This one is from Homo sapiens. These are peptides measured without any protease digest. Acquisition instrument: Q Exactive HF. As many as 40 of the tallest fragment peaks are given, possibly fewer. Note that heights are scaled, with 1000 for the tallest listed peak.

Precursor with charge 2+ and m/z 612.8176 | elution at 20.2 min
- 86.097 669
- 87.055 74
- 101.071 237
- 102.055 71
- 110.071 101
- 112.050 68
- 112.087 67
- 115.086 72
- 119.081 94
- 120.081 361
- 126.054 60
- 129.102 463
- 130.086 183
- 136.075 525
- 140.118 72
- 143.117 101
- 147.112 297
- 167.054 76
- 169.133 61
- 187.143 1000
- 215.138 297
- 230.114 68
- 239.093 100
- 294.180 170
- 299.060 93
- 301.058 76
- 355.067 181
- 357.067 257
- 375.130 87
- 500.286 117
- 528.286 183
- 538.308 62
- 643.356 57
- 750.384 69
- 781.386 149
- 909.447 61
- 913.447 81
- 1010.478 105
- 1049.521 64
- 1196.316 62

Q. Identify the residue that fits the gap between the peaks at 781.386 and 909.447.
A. The residue matching the gap of 128.061 is glutamine (Q), residue mass 128.059.

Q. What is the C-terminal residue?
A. Lysine [K].

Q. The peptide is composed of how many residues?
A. The peptide is 10 residues long.

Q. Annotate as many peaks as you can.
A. a2+ 187.14 | Imm-L/I 86.10 | y1-H2O+ 129.10 | Imm-F 120.08 | y1+ 147.11 | b2+ 215.14 | Imm-Q 101.07 | y1-NH3+ 130.09 | y2+ 294.18 | y6+ 781.39 | NEM internal 375.13 | b8-H2O+ 913.45 | Imm-N 87.06 | Imm-E 102.06 | TQ internal 230.11 | y4+ 538.31 | y7+ 909.45

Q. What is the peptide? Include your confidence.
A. TLTQNEMIFK [0.99]

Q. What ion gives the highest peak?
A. The peak at m/z 187.143 comes from a2+, that is, the first 2 residues (TL), charge 1+, minus CO.

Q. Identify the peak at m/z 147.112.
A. The ion at m/z 147.112 is y1+, corresponding to the last residue (K), charge 1+.

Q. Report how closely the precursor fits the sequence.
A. Theoretical m/z = 612.8183, thus error = -1.1 ppm.

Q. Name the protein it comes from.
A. Probable phospholipid-transporting ATPase IIA (ATP9A, O75110), residues 395 to 404 (other genes whose proteins hold it: 1).